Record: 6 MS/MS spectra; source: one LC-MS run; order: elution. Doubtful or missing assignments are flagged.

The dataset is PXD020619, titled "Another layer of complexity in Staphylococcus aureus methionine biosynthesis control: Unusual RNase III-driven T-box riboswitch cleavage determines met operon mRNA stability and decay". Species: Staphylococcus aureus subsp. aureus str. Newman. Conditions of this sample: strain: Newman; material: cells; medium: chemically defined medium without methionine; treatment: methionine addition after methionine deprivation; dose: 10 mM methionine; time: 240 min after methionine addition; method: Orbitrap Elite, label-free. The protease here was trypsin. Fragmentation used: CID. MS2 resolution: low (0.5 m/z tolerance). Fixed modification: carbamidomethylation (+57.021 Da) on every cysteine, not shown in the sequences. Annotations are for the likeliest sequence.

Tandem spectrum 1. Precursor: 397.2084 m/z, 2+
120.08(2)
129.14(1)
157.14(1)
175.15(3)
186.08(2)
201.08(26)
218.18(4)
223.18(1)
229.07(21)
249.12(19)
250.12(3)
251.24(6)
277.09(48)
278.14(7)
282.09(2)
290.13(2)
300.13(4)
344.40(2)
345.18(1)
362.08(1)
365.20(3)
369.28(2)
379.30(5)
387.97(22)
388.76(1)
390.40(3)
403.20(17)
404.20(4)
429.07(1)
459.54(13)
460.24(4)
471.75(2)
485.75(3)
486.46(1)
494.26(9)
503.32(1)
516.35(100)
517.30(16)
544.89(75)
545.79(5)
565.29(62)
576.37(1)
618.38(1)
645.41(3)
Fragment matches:
* 218.18 = y2
* 365.20 = y3
* 494.26 = y4
* 565.29 = y5
* 229.07 = b2
* 300.13 = b3
* 201.08 = a2 or y2-NH3
* 387.97 = p-H2O++
* 120.08 = Imm-F
Candidate peptides:
1) DLAEFAK: 0.55

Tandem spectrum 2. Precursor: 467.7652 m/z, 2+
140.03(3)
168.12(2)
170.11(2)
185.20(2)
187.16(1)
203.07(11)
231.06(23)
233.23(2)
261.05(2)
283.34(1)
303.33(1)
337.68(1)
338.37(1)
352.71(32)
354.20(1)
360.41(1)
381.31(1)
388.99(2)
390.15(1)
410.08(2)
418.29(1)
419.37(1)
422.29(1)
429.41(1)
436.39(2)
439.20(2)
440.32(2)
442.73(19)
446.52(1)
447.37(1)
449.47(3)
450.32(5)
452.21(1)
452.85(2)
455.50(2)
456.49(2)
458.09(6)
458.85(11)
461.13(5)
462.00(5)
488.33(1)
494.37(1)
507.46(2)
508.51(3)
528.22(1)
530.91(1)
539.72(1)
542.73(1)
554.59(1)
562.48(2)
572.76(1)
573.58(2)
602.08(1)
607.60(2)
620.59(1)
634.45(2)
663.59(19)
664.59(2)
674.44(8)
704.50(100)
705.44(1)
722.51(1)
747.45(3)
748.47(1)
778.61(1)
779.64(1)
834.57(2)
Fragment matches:
* 704.50 = y6
* 352.71 = y6++
* 231.06 = b2
* 203.07 = a2
* 458.85 = p-H2O++
* 705.44 = y6 M+1
Candidate peptides:
1) TEPIISFK: 0.25

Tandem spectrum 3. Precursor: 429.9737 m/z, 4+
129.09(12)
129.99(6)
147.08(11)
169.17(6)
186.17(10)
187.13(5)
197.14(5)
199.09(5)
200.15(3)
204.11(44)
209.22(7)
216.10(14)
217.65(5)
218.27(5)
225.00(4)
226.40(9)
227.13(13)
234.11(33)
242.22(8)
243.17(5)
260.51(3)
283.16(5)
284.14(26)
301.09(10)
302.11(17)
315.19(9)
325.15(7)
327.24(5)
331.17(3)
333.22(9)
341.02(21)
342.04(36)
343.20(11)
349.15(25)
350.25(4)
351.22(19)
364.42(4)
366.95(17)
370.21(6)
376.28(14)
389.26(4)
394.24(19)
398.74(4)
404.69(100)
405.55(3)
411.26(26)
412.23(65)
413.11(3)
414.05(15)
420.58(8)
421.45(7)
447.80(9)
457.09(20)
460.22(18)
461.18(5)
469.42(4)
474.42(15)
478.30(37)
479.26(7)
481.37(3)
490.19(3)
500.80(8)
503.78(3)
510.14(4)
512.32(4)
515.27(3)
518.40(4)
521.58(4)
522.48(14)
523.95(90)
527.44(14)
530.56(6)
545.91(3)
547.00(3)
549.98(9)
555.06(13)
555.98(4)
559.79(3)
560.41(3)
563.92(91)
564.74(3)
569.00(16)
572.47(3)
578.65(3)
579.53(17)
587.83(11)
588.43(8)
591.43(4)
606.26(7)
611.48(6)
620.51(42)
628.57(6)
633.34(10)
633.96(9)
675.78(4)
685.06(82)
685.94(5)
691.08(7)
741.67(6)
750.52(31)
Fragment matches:
* 147.08 = y1
* 349.15 = y3
* 478.30 = y4
* 591.43 = y5
* 342.04 = y8+++
* 569.00 = y9++
* 633.34 = y10++
* 527.44 = y13+++
* 209.22 = b2
* 563.92 = b9++
* 620.51 = b10++
* 685.06 = b11++
* 750.52 = b12++
* 129.09 = y1-H2O
* 460.22 = y4-H2O
* 350.25 = y3 M+1
* 461.18 = y4-H2O M+1
* 479.26 = y4 M+1
Candidate peptides:
1) HAKDELREFIEMAK: 0.98
Mods: none

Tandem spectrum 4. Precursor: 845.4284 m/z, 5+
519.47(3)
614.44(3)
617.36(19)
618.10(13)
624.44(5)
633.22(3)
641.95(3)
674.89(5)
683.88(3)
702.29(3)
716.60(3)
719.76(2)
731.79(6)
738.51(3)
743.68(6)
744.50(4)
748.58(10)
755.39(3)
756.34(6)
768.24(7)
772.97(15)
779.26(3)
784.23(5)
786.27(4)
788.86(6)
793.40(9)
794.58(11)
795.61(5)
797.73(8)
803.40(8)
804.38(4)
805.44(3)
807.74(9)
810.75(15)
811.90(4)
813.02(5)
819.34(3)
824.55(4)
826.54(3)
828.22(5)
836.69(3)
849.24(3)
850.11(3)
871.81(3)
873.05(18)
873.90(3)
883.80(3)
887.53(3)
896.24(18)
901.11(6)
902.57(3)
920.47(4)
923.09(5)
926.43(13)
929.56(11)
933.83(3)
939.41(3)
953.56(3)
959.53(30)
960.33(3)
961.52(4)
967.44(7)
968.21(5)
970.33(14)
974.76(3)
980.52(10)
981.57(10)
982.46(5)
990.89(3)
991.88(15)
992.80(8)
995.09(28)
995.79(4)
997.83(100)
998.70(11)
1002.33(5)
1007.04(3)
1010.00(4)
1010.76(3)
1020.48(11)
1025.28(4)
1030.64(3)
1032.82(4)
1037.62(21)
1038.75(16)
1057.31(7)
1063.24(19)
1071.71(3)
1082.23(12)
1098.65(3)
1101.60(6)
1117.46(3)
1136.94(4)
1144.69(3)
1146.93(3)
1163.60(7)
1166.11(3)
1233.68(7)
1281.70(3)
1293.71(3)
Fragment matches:
* 624.44 = y5
* 794.58 = y7
* 980.52 = y9
* 1037.62 = y10
* 1233.68 = y12
* 617.36 = y12++
* 1281.70 = b11
* 873.05 = b23+++
* 926.43 = b24+++
* 959.53 = b25+++
* 997.83 = b26+++
* 1063.24 = b28+++
* 1082.23 = b29+++ or y20-H2O++
* 795.61 = y7 M+1
* 1038.75 = y10 M+1
Candidate peptides:
1) EVIDRLPVEDDHKKPLASSTWQACVDPVGGEGINYVTK: 0.90
Mods: only the fixed ones

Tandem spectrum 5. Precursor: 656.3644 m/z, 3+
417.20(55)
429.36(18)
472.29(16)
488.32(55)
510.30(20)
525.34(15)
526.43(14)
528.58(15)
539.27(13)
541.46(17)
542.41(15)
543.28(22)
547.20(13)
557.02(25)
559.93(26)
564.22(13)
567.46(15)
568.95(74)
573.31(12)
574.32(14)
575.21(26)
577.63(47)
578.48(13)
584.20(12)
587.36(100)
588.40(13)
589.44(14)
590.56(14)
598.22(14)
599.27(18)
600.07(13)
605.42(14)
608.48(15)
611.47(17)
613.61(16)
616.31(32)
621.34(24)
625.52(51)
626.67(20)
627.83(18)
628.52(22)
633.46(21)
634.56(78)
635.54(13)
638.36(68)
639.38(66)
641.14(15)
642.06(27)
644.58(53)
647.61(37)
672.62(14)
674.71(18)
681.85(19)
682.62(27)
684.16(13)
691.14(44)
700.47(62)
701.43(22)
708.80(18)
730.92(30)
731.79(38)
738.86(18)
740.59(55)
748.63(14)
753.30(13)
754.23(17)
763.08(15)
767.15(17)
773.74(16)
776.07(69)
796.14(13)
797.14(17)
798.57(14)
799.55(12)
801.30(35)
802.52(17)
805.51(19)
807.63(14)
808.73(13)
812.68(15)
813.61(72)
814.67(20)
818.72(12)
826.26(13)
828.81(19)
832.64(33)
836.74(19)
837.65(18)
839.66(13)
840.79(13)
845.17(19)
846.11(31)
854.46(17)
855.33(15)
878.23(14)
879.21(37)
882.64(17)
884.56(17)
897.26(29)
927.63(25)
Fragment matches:
* 417.20 = y3
* 488.32 = y4
* 587.36 = y5
* 700.47 = y6
* 813.61 = y7
* 634.56 = b12++
* 691.14 = b13++
* 740.59 = b14++
* 776.07 = b15++
* 832.64 = b16++
* 897.26 = b17++
* 588.40 = y5 M+1
* 701.43 = y6 M+1
* 814.67 = y7 M+1
Candidate peptides:
1) EALAKNPDESVLLVAIER: 0.90
Mods: none

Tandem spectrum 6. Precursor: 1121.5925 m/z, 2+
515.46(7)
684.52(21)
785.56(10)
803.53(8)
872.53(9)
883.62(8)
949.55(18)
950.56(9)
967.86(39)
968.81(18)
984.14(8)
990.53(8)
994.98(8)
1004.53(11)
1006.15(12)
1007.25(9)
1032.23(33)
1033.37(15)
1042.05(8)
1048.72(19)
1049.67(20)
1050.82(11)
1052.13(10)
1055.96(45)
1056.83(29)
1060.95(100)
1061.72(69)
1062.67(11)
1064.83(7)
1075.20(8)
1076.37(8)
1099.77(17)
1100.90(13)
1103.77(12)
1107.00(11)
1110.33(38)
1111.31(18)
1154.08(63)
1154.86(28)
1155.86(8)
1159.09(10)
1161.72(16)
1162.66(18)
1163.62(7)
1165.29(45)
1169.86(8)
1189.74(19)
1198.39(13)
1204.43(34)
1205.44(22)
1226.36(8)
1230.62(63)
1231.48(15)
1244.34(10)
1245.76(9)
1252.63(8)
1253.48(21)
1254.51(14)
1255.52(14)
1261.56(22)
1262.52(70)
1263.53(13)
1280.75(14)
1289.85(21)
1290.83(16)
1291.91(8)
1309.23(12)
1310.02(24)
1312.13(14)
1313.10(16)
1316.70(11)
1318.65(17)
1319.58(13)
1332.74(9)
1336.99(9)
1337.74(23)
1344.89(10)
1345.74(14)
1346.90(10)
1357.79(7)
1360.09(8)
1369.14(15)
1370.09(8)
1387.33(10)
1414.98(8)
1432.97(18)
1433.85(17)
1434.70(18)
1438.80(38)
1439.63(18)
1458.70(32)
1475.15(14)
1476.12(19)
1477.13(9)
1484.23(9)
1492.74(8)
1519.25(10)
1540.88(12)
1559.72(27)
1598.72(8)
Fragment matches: nothing assigned
Candidate peptides: no confident match